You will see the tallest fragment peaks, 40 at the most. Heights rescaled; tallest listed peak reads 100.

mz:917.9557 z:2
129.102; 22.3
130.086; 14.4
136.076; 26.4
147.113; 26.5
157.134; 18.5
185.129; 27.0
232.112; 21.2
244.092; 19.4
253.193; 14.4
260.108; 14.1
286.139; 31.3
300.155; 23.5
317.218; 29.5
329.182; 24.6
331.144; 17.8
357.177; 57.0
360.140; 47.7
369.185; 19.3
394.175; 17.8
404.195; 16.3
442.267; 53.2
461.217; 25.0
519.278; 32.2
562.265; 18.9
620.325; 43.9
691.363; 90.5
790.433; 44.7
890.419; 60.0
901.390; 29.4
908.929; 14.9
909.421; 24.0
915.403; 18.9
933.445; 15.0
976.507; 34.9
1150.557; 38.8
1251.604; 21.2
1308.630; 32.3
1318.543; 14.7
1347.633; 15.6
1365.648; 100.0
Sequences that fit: {"LADGLGGTC(+71.04)WVATSDGLK": "fairly confident"}
Elemental formula: C79H127N21O27S | Monoisotopic mass: 1833.8931 Da | Share of listed intensity explained: 61% | Bond coverage: 14 of 17 | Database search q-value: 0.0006 | Source protein: Immunophilin (Esi_0355_0021, D7FZ58) | Protein positions: 146-163 | Taxon: Ectocarpus siliculosus
Identified fragments:
147.113 y(1)
317.218 y(3)
519.278 y(5)
620.325 y(6)
691.363 y(7)
790.433 y(8)
976.507 y(9)
1150.557 y(10)
1251.604 y(11)
1308.630 y(12)
1365.648 y(13)
185.129 b(2)
300.155 b(3)
357.177 b(4)
129.102 y(1)-H2O
130.086 y(1)-NH3
1347.633 y(13)-H2O
157.134 a(2)
329.182 a(4)
244.092 internal ADG
286.139 internal DGL

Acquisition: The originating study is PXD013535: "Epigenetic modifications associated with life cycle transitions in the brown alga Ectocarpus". The specimen is from Ectocarpus siliculosus. For digestion, trypsin was used. Instrument used: Q Exactive HF-X. Fragmentation used: HCD.